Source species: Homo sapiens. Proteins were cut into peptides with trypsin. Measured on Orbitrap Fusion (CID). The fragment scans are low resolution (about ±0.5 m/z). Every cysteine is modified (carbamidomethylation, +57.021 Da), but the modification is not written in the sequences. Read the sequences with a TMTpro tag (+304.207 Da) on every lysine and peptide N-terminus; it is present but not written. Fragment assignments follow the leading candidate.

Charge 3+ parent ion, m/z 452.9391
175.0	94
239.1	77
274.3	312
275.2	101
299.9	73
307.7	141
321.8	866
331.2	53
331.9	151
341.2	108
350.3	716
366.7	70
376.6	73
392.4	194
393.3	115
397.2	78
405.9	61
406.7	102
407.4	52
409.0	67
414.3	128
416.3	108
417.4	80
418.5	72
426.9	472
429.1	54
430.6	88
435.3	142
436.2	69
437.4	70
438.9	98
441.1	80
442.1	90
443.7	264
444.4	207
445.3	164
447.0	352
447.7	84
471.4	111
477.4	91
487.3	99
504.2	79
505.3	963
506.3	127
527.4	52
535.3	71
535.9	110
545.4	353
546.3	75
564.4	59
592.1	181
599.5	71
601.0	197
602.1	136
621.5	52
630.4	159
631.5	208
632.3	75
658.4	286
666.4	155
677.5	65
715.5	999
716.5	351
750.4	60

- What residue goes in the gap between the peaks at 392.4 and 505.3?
  The spacing comes out at 112.9. That corresponds to leucine or isoleucine (L/I), residue mass 113.1.

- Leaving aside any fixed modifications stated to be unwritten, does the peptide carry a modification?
  No modification to report.

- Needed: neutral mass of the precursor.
  Applying (m/z − 1.00728) × 3 yields 1355.795 Da.

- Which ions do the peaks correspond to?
  175.0 (y1+), 321.8 (b3++), 350.3 (b4++), 392.4 (b1+), 406.7 (b5++), 416.3 (y3+), 426.9 (y7++), 447.0 (prec-H2O+++), 471.4 (b6++), 477.4 (a2+), 505.3 (b2+), 506.3 (b2+ isotope), 535.3 (b7++), 545.4 (y4+), 546.3 (y4+ isotope), 592.1 (b8++), 658.4 (y5+), 715.5 (y6+), 716.5 (y6+ isotope)

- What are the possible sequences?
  {"SLHGLEQLR": 0.99}